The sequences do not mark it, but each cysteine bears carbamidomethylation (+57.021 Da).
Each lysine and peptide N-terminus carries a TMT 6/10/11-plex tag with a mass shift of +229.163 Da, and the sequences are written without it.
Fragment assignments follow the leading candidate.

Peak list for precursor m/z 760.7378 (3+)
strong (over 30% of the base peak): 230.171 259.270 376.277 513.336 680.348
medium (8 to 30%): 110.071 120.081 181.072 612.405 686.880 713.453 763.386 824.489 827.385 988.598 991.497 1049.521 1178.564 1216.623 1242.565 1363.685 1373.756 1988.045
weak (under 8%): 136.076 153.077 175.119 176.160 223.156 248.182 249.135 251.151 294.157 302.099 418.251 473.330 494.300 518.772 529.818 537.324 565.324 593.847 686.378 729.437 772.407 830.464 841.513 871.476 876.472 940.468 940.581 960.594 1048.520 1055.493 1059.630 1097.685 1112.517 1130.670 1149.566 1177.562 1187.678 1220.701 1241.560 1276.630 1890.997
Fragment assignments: 110.071 [immonium H]; 120.081 [immonium F]; 230.171 [tag ion]; 302.099 [internal-DGE]; 376.277 [y1]; 418.251 [b2]; 513.336 [y2]; 537.324 [a3]; 565.324 [b3]; 612.405 [y3]; 680.348 [b4]; 713.453 [y4]; 763.386 [b5-CH4SO]; 824.489 [y5-NH3]; 827.385 [b5]; 841.513 [y5]; 876.472 [b6-CH4SO]; 940.468 [b6]; 940.581 [y6]; 991.497 [b7-CH4SO]; 1048.520 [b8-CH4SO]; 1049.521 [b8-CH4SO 13C]; 1055.493 [b7]; 1112.517 [b8]; 1177.562 [b9-CH4SO]; 1241.560 [b9]; 1276.630 [b10-CH4SO]
Candidate: TSFDM[+15.9949]IDGEVVQTVHK, high, 99%
Modifications: oxidation on M5
Molecular formula: C94[13C]8H164N22[15N]2O32S
Mass error: +1.9 ppm
Intensity explained: 51%
Bonds covered: 14 of 15
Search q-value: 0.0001
Protein's organism: Bacillus subtilis

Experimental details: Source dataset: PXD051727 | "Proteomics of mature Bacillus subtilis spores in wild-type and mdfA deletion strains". Sample origin: Bacillus subtilis PY79. Sample conditions: strain: PY79; material: mature spores; extract: high pH reversed-phase peptide fraction; fraction: 3. Digestion was done with trypsin. The data come from Orbitrap Fusion.